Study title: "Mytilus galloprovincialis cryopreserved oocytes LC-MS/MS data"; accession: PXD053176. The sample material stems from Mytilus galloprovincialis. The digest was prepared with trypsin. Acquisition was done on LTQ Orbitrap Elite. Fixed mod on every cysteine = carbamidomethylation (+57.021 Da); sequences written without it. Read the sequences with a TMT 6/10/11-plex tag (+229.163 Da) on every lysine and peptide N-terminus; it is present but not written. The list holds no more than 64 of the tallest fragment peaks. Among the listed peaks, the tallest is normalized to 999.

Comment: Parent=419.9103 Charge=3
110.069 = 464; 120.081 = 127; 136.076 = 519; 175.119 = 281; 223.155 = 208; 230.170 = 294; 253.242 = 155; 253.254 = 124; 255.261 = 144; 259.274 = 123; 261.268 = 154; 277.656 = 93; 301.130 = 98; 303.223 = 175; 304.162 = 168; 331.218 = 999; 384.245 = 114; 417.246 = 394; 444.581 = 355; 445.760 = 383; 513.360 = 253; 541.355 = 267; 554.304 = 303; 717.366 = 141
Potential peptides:
#1 TPLYHIQ(deam)R [0.99]
Modified residues: deamidation on Q7; Elemental formula: C55[13C]4H93N14[15N]O15; Theoretical neutral mass: 1256.7080 Da; Error: +0.8 ppm; Intensity explained: 70%; Cleavages seen: 6 of 7; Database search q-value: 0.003; Observed mass: 1256.709 Da; Order not shown by the fragments: P2-L3
Fragment ions: 175.119 is y1, 304.162 is y2, 417.246 is y3, 554.304 is y4, 277.656 is y4++, 717.366 is y5, 331.218 is b1, 541.355 is b3, 303.223 is a1, 513.360 is a3, 301.130 is internal-YH, 110.069 is imm. H, 136.076 is imm. Y, 230.170 is whole tag